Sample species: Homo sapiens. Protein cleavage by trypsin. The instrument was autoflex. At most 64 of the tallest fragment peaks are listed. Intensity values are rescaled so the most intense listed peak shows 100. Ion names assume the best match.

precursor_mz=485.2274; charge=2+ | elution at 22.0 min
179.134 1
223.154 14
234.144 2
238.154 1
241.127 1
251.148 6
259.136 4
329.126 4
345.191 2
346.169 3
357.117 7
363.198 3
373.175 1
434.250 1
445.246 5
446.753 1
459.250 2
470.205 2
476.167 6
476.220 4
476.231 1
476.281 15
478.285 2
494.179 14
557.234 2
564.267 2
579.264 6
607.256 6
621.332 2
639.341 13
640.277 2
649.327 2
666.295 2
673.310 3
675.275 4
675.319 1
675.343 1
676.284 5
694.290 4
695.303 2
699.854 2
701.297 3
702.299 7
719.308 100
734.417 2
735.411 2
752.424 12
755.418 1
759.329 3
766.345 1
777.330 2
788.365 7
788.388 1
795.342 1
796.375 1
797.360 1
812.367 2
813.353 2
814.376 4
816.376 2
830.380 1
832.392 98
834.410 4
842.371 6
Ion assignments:
| m/z | ion |
|---|---|
| 363.198 | y_3 |
| 476.281 | y_4 |
| 719.308 | y_5 |
| 832.392 | y_6 |
| 251.148 | b_2 |
| 494.179 | b_3 |
| 607.256 | b_4 |
| 694.290 | b_5 |
| 795.342 | b_6 |
| 259.136 | y_2-NH3 |
| 345.191 | y_3-H2O |
| 346.169 | y_3-NH3 |
| 459.250 | y_4-NH3 |
| 701.297 | y_5-H2O |
| 814.376 | y_6-H2O |
| 476.167 | b_3-H2O |
| 676.284 | b_5-H2O |
| 777.330 | b_6-H2O |
| 223.154 | a_2 |
| 579.264 | a_4 |
| 666.295 | a_5 |
| 476.231 | prec-H2O^2 |
| 329.126 | internal-IY[Phospho]-CO |
| 357.117 | internal-IY[Phospho] |
| 470.205 | internal-IY[Phospho]L |
| 557.234 | internal-IY[Phospho]LS |
First choice: HIY[Phospho]LSTR
Assignment confidence: very strong, 99%
Calculated monoisotopic mass: 968.4481 Da
Share of listed intensity explained: 74%
Cleavages seen: 6 of 6
Protein match: NADH-cytochrome b5 reductase 1 (CYB5R1, Q9UHQ9)
Protein positions: 82-88
Residues whose order the peaks leave open: none